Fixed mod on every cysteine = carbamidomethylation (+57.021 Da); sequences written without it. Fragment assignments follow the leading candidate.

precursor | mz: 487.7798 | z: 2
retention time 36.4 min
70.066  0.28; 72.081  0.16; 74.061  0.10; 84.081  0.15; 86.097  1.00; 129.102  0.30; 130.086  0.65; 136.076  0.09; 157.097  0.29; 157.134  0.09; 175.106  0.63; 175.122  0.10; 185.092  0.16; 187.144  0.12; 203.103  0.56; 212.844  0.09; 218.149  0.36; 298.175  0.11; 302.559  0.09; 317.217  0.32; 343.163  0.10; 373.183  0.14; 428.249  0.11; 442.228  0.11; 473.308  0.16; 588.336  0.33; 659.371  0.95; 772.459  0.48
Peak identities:
218.149,y2
317.217,y3
473.308,y5
588.336,y6
659.371,y7
772.459,y8
203.103,b2
129.102,y1-H2O
130.086,y1-NH3
428.249,y9-H2O++
185.092,b2-H2O
298.175,b3-H2O
74.061,a1
175.106,a2
157.097,int(GV)
343.163,int(ADGV)
72.081,imm(V)
84.081,imm(K-NH3)
86.097,imm(L/I)
What it could be:
1) TTIADGVVAK 99%
Chemical formula: C42H75N11O15 | Theoretical neutral mass: 973.5444 Da | Precursor mass error: +0.7 ppm | Intensity explained: 86% | Backbone bonds with an ion: 6 of 9

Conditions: This one is from Microbacterium sp. Proteins separated briefly by SDS-PAGE, excised as polyacrylamide bands, trypsin-digested; peptides analysed by nanoLC-MS/MS on a Q Exactive HF with a 180-min gradient. Experimental condition: strain: Viu2A. The protease used was trypsin. Note that the instrument was Q Exactive HF.